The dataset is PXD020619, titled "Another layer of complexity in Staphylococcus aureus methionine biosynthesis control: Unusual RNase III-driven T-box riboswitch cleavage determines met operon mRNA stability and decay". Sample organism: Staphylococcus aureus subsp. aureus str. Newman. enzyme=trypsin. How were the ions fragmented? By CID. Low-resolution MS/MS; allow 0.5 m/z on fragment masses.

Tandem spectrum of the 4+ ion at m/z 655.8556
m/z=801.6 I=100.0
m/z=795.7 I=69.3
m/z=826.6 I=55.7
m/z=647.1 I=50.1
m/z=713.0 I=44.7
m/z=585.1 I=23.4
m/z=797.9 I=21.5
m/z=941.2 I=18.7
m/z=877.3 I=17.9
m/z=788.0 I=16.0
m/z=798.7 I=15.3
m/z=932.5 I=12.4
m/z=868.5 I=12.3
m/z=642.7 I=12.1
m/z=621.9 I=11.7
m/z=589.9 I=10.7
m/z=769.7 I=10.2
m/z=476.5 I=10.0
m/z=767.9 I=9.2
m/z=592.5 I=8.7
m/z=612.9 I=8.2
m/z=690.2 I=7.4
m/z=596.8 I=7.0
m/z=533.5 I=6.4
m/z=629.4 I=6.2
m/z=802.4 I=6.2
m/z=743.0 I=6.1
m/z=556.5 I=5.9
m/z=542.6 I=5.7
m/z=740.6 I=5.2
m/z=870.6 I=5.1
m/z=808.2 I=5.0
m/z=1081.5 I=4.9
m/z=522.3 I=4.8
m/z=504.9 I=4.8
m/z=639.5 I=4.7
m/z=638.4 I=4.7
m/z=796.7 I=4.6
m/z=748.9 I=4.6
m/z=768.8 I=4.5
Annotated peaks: {"y10^2+": 556.5, "y17^3+": 585.1, "b13-H2O^2+": 589.9, "y11^2+": 612.9, "y13^2+": 713.0, "y23^3+": 767.9, "y14^2+": 769.7, "y15^2+": 797.9, "y24^3+": 801.6, "y16^2+": 826.6, "b9": 868.5, "y17^2+ or y8": 877.3, "y19^2+": 941.2}
Suggested sequence: SMTGHLLGATGGIEAIFSALSIK(+8)DSK(+8)
Certainty: 0.90
PTMs: a heavy SILAC label on K23 and a heavy SILAC label on K26
Elemental formula: C102[13C]12H190N26[15N]4O37S
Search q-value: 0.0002
Observed mass: 2619.393 Da